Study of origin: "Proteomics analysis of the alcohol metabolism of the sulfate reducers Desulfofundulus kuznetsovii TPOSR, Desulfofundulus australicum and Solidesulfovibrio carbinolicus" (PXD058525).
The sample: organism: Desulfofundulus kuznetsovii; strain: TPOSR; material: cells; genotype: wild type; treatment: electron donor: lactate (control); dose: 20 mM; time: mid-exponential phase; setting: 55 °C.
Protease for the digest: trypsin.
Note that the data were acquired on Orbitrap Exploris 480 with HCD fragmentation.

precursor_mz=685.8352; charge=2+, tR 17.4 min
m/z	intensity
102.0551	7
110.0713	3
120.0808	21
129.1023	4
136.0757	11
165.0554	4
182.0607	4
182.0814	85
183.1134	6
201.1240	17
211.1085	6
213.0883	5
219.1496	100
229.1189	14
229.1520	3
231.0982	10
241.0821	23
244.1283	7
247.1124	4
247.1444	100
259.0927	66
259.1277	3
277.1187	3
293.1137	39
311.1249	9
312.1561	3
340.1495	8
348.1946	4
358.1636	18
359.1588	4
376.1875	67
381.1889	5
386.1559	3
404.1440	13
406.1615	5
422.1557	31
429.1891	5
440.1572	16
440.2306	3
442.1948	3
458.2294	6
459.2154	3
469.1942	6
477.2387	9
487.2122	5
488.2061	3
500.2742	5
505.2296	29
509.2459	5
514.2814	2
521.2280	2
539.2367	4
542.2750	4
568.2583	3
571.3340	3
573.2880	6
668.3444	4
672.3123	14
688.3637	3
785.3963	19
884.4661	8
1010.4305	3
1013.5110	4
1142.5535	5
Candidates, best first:
- EVEEVLYQHPQ | 99%
Modified residues: none | Error: +3.2 ppm | Share of listed intensity explained: 18% | Bond coverage: 8 of 10 | Residues the ladder does not order: E1-V2, P10-Q11
Ions assigned: {"a(1)": 102.06, "imm(H)": 110.07, "imm(Y)": 136.08, "a(2)": 201.12, "b(2)-H2O": 211.11, "b(2)": 229.12, "y(2)": 244.13, "b(3)-H2O": 340.15, "b(3)": 358.16, "y(3)": 381.19, "b(4)-H2O": 469.19, "y(4)": 509.25, "b(5)-H2O": 568.26, "y(5)": 672.31, "y(6)": 785.40, "y(7)": 884.47, "y(8)": 1013.51, "y(9)": 1142.55}